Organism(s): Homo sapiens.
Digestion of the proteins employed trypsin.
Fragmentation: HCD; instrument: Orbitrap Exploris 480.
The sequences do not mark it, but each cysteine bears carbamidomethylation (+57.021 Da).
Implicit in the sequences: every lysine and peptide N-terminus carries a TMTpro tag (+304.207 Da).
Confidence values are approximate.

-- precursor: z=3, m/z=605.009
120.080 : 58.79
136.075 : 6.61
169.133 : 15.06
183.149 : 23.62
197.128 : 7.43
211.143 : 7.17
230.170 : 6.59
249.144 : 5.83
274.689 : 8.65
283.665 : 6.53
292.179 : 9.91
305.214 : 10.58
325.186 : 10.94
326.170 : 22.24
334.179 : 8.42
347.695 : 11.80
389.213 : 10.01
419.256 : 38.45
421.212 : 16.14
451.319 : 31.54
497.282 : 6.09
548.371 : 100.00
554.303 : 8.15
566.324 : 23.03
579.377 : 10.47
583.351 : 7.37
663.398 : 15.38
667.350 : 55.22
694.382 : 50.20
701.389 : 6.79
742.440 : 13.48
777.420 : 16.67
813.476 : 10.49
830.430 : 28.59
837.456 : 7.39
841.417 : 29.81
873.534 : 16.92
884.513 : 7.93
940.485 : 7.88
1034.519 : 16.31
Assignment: NFQM[Oxidation]VPLDPK 0.99
Modified residues: oxidation on M4; Formula: C70[13C]14H135N15[15N]4O22S; Monoisotopic mass: 1812.0101 Da; Matched intensity: 64%; Backbone bonds with an ion: 8 of 9; From protein: Thrombospondin-2 (THBS2, P35442); Protein positions: 961-970; Measured neutral mass: 1812.005 Da; Order not shown by the fragments: P6-L7
Explained peaks: F immonium (120.08) | internal VP-CO (169.13) | internal PL-CO (183.15) | internal VP (197.13) | internal PL (211.14) | y2(2+) (274.69) | whole tag (305.21) | internal PLD (326.17) | b1 (419.26) | y1 (451.32) | y2 (548.37) | b2 (566.32) | y3 (663.40) | b3 (694.38) | b4-CH4SO (777.42) | b4 (841.42) | y5 (873.53) | b5 (940.49)